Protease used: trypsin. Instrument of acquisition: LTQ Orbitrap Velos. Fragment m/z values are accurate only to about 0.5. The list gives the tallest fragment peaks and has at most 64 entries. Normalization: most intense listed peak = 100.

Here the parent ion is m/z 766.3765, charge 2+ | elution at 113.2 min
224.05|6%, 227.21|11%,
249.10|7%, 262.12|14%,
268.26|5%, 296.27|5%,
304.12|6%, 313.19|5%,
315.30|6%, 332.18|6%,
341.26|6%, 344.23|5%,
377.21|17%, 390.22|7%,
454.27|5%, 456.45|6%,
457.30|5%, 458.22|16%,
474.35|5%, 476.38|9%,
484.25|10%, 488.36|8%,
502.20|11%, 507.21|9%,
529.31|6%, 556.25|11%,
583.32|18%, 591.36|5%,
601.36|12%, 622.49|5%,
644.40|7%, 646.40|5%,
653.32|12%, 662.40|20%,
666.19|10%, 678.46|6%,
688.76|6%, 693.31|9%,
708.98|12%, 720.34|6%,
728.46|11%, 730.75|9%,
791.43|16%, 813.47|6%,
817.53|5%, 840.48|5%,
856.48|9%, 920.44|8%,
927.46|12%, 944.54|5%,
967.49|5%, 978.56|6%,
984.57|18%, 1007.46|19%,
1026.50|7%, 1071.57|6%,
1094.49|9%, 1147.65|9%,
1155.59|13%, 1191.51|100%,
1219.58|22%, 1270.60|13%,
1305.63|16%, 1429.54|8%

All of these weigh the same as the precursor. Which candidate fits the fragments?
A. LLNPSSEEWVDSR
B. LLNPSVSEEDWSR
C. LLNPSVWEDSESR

A - LLNPSSEEWVDSR.

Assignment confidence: 99%
Fragment matches:
| m/z | ion |
|---|---|
| 1191.51 | y10 |
| 662.40 | y5 |
| 1007.46 | y8 |
| 377.21 | y3 |
| 458.22 | y4-H2O |
| 791.43 | y6 |
| 1305.63 | y11 |
| 262.12 | y2 |
| 1155.59 | b10 |
| 1270.60 | b11 |
| 653.32 | y11^2 |
| 227.21 | b2 |
| 1094.49 | y9 |
| 476.38 | y4 |
| 507.21 | b5-H2O |
| 920.44 | y7 |
| 341.26 | b3 |
| 313.19 | a3 |